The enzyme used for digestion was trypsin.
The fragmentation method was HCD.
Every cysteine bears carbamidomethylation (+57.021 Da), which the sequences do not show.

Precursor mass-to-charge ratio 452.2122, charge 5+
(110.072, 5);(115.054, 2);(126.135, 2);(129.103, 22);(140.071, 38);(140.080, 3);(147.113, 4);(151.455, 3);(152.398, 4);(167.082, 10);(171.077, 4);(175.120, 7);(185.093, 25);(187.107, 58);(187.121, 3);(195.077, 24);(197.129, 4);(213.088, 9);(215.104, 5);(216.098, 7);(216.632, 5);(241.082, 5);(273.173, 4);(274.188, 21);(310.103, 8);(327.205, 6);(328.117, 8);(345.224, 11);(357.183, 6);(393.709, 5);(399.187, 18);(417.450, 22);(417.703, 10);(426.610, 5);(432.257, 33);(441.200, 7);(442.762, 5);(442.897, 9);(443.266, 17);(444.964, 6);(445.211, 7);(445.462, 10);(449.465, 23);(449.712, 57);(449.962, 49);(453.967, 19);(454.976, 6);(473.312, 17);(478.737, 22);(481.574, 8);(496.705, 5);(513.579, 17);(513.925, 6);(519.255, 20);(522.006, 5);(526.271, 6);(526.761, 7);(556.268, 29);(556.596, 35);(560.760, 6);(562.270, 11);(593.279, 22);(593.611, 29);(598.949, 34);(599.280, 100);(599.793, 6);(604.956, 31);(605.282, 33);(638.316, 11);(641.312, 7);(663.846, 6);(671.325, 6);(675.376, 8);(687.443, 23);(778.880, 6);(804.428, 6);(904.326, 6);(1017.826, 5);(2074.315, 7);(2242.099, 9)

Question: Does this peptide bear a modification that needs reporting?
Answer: No, nothing to report.

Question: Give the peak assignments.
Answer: 175.12 (y(1)), 274.19 (y(2)), 345.22 (y(3)), 432.26 (y(4)), 216.63 (y(4)^2), 675.38 (y(6)), 804.43 (y(7)), 357.18 (y(9)^3), 599.79 (y(10)^2), 663.85 (y(11)^2), 442.90 (y(11)^3), 519.26 (y(13)^3), 562.27 (y(14)^3), 604.96 (y(15)^3), 393.71 (y(7)-H2O^2), 526.27 (y(9)-H2O^2), 526.76 (y(9)-NH3^2), 213.09 (b(2)-H2O), 328.12 (b(3)-H2O), 110.07 (immonium H)

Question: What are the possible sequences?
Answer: ETDVQENDKEQHEDKSAVR
ID confidence: 0.99

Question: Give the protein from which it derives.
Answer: Thioredoxin domain-containing protein 16 (TXNDC16, Q9P2K2), residues 770 to 788.